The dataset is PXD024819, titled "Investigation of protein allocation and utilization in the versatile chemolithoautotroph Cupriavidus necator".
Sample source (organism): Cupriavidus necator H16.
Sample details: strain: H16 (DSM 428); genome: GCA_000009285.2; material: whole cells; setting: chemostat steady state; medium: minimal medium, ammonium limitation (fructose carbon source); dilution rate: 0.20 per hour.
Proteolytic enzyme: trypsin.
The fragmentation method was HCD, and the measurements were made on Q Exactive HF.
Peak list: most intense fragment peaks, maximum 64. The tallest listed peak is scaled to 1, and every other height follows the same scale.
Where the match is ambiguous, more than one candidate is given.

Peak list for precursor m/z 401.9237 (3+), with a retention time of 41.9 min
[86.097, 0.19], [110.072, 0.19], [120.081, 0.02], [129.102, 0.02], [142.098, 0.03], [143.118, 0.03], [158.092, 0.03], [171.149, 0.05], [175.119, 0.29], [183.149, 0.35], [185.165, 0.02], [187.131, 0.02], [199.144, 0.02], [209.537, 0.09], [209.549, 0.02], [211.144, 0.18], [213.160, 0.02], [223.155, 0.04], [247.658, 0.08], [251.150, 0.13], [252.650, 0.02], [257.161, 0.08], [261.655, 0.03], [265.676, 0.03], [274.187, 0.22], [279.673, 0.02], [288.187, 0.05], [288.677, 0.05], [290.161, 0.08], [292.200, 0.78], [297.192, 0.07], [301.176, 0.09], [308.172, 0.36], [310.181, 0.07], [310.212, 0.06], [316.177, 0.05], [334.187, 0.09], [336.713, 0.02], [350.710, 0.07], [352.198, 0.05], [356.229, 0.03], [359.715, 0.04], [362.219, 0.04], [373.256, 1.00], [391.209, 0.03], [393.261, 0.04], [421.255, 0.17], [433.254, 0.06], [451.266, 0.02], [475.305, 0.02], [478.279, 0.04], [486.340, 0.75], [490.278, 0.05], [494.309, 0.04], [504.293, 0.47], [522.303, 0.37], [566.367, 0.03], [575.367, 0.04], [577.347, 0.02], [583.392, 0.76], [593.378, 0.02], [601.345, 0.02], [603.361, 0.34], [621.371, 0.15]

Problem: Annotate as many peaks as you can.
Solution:
  86.097 immonium L/I
  110.072 immonium H
  143.118 a2
  158.092 y1-17
  171.149 int. VV-28
  175.119 y1
  183.149 int. PL-28
  185.165 int. LV-28
  187.131 y3^2
  199.144 int. VV
  211.144 int. PL
  213.160 int. LV
  223.155 int. HL-28
  251.150 int. HL
  252.650 b5-18^2
  257.161 y2-17
  261.655 b5^2
  274.187 y2
  290.161 b3-18
  292.200 y5^2
  308.172 b3
  310.212 int. VPL
  334.187 int. HLT-18
  350.710 b7-18^2
  352.198 int. HLT
  356.229 y3-17
  359.715 b7^2
  373.256 y3
  393.261 a4
  421.255 b4
  451.266 int. VHLT
  486.340 y4
  494.309 a5
  504.293 b5-18
  522.303 b5
  566.367 y5-17
  583.392 y5
  593.378 a6
  603.361 b6-18
  621.371 b6

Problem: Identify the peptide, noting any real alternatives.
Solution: AVHLTVPLVVR - 99%

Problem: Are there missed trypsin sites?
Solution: No.